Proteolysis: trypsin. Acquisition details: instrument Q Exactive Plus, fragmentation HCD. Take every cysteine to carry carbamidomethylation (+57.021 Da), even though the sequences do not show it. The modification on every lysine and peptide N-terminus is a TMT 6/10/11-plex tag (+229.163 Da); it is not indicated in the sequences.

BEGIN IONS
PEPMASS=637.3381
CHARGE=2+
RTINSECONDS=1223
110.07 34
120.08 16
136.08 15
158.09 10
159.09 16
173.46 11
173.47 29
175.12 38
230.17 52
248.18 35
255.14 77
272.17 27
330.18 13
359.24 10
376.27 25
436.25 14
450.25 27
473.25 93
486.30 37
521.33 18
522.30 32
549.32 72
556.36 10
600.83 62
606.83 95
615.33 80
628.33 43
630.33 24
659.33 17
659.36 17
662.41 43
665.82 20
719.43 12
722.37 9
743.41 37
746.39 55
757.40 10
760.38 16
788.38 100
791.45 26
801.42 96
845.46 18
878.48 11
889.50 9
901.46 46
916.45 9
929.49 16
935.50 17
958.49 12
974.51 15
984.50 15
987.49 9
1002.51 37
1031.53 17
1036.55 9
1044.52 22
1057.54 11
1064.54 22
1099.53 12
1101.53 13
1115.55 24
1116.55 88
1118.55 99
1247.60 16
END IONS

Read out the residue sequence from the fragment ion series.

Precursor at m/z 637.3381 and 2+, hence neutral mass 1272.662 Da.

y series, C-terminal residue first, counted from water plus a proton (19.018):
y1 175.12: +156.10 = R
y2 272.17: +97.05 = P
y4 486.30: +214.13 = perhaps L/I + T (order unknown)
y6 801.42: +315.12 = perhaps E + W (order unknown)
y7 916.45: +115.03 = D
y8 987.49: +71.04 = A
Whole peptide (MH+) minus the last y ion: 286.18 = G with the terminal +229.16

b series from the N-terminal end, starting value H+ (1.007):
b 473.25: +472.24 = perhaps D + Q, or E + N, after taking off the terminal +229.16 (order unknown)
b 788.38: +315.13 = perhaps E + W (order unknown)
b 901.46: +113.08 = L/I
b 1002.51: +101.05 = T
Beyond the last b ion, up to the whole peptide (MH+, less water): 253.15 = perhaps P + R (order unknown)

So far the sequence reads GAD[315.13 Da]LTPR, with masses in place of the unread parts. Mass does not tell L from I, so L stands for either.

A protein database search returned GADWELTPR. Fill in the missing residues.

WE accounts for the 315.13 gap (calc. 315.122).
Peptide mass: 1272.667 Da (calculated).

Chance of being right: 0.99
Explained peaks: 175.12 is y1, 272.17 is y2, 486.30 is y4, 801.42 is y6, 916.45 is y7, 987.49 is y8, 473.25 is b3, 788.38 is b5, 901.46 is b6, 1002.51 is b7, 158.09 is y1-NH3, 255.14 is y2-NH3, 984.50 is b7-H2O, 760.38 is a5, 974.51 is a7, 628.33 is parent-H2O^2, 159.09 is immonium W, 230.17 is tag ion